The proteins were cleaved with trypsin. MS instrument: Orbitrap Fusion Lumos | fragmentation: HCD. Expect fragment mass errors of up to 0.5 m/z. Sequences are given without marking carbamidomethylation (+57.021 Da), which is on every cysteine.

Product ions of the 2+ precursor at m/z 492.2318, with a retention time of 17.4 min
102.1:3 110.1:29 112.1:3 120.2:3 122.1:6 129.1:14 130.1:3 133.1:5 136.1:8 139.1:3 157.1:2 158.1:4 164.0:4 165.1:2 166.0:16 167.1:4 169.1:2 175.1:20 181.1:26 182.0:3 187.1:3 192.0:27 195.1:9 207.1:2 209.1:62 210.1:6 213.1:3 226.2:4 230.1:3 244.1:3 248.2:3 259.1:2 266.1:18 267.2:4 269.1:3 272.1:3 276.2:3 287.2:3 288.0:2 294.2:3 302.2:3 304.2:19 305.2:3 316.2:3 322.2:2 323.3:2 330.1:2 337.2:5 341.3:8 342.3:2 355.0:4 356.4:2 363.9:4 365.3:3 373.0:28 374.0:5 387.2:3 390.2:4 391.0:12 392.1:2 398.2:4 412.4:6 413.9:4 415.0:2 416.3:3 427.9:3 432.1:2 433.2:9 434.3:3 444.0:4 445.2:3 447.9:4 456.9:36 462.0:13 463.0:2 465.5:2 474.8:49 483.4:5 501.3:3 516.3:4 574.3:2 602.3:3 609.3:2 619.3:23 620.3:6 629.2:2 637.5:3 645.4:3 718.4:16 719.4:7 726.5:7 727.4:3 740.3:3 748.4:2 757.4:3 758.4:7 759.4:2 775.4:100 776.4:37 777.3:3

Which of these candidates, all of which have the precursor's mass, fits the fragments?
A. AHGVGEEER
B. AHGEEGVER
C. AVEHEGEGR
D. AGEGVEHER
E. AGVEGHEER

AHGVGEEER, choice A. Count of matched b and y ions: 11 for A, 7 for B, 4 for C, 8 for D and 8 for E.

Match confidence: 99%
Annotation:
m/z 175.1: y1
m/z 304.2: y2
m/z 433.2: y3
m/z 619.3: y5
m/z 718.4: y6
m/z 775.4: y7
m/z 456.9: y8 2+
m/z 209.1: b2
m/z 266.1: b3
m/z 365.3: b4
m/z 157.1: y1-H2O
m/z 158.1: y1-NH3
m/z 287.2: y2-NH3
m/z 602.3: y5-NH3
m/z 248.2: b3-H2O
m/z 181.1: a2
m/z 110.1: immonium H
m/z 434.3: y3 iso1
m/z 620.3: y5 iso1
m/z 719.4: y6 iso1
m/z 776.4: y7 iso1